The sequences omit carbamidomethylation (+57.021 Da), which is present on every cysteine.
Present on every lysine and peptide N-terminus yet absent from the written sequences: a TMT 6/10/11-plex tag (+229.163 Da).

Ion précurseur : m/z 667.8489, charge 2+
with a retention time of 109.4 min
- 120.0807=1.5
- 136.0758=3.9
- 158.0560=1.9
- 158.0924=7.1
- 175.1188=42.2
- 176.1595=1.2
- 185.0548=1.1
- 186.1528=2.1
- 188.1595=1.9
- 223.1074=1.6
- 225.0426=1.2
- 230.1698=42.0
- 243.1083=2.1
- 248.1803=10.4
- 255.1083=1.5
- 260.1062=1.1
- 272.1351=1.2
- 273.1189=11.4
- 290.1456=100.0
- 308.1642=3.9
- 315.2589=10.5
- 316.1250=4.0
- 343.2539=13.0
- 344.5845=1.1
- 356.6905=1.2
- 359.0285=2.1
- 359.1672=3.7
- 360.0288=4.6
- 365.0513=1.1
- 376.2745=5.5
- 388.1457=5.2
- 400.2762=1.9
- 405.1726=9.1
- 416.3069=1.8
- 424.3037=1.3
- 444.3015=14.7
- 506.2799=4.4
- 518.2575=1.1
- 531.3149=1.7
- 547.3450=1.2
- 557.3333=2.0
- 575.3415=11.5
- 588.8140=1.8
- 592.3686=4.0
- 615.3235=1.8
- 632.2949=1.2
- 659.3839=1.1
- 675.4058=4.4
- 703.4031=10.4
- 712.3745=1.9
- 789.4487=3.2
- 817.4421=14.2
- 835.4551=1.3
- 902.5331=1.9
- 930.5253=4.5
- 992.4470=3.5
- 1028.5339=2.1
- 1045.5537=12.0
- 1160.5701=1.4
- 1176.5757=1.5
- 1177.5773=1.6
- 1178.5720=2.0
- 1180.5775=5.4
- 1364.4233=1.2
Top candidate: LTMQNLN[Deamidated]DR, moderate; else ITMQNLN[Deamidated]DR, very weak
These differ only by I and L, which have the same mass.
Explained peaks under the best match:
158.0924  y1-NH3
175.1188  y1
230.1698  tag ion
243.1083  internal QN
260.1062  internal MQ
272.1351  y2-H2O
273.1189  y2-NH3
290.1456  y2
315.2589  a1
343.2539  b1
388.1457  y3-NH3
405.1726  y3
416.3069  a2
444.3015  b2
518.2575  y4
547.3450  a3
557.3333  b3-H2O
575.3415  b3
632.2949  y5
675.4058  a4
703.4031  b4
789.4487  a5
817.4421  b5
902.5331  a6
930.5253  b6
992.4470  y8
1028.5339  b7-NH3
1045.5537  b7
1160.5701  b8

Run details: Sample origin: Homo sapiens. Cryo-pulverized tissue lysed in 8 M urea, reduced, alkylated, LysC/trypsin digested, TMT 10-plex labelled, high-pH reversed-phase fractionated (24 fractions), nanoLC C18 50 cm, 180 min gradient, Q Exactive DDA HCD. Conditions of this sample: material: lung tissue; clinical group: never-smoker lung adenocarcinoma without EGFR or ALK alteration; extract: tryptic peptides, high-pH reversed-phase fraction, global proteome; fraction: 12. The proteins were cleaved with trypsin. Data were collected with HCD fragmentation on Q Exactive.